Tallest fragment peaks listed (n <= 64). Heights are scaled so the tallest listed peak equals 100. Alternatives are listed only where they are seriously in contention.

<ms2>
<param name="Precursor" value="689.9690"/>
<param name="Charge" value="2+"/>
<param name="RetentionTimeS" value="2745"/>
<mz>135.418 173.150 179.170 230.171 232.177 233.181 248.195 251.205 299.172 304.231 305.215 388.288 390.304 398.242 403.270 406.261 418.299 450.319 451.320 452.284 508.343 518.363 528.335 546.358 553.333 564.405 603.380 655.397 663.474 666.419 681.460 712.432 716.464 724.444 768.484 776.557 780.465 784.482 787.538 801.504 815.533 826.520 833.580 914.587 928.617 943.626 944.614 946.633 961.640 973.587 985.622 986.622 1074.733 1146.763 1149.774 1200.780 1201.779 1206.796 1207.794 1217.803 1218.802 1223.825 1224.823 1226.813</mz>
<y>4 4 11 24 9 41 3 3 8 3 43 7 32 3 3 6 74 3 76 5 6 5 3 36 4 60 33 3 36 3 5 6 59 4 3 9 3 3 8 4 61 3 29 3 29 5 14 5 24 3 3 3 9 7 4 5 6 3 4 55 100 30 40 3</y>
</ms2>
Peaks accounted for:
- 299.172: QGL internal
- 305.215: whole tag
- 390.304: a1
- 398.242: QGLV internal
- 418.299: b1
- 451.320: y1
- 518.363: a2
- 546.358: b2
- 564.405: y2
- 603.380: b3
- 663.474: y3
- 681.460: precursor-NH3^2
- 716.464: b4
- 776.557: y4
- 787.538: a5
- 815.533: b5
- 833.580: y5
- 928.617: b6
- 944.614: y6-NH3
- 961.640: y6
ID: [+304.2071]-LQGLVLK[+304.2071]
Assignment confidence: 99%
Modifications: a TMTpro tag on the N-terminus and a TMTpro tag on K7
Elemental formula: C52[13C]14H117N11[15N]4O15
Error: +2.2 ppm
Protein match: Serine/threonine-protein kinase Nek9 (NEK9, Q8TD19)
Protein positions: 902-908
Protein's organism: Homo sapiens
Measured neutral mass: 1377.923 Da

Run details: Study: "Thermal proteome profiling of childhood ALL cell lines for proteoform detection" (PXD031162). Biological source: Homo sapiens. Sample details: material: cells; health: childhood B cell precursor acute lymphoblastic leukemia; extract: soluble protein after heat treatment; fraction: 56. The peptides come from proteins digested with trypsin. MS instrument: Q Exactive HF | fragmentation: HCD.